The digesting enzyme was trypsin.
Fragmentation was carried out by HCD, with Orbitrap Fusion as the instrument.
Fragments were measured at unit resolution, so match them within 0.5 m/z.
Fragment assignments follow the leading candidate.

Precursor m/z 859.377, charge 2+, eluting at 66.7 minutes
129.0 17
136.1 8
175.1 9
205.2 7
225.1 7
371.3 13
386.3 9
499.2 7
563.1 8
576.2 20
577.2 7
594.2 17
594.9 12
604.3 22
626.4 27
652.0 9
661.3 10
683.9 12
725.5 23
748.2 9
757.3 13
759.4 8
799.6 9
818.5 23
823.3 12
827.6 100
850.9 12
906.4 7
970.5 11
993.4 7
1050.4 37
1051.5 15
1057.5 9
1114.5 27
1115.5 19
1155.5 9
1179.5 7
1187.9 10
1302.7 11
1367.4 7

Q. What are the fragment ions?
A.
175.1,y1 +R
823.3,y6
970.5,y7 +F
1057.5,y8 +S
1114.5,y9 +G
626.4,y10++ +H
683.9,y11++ +D
757.3,y12++ +F
205.2,b2 +GF
604.3,b5 +FDH
661.3,b6 +G
1155.5,b10
576.2,a5
1115.5,y9 M+1

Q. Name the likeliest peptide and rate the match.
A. GFFDHGSFMEIM(ox)QR
How sure: fairly high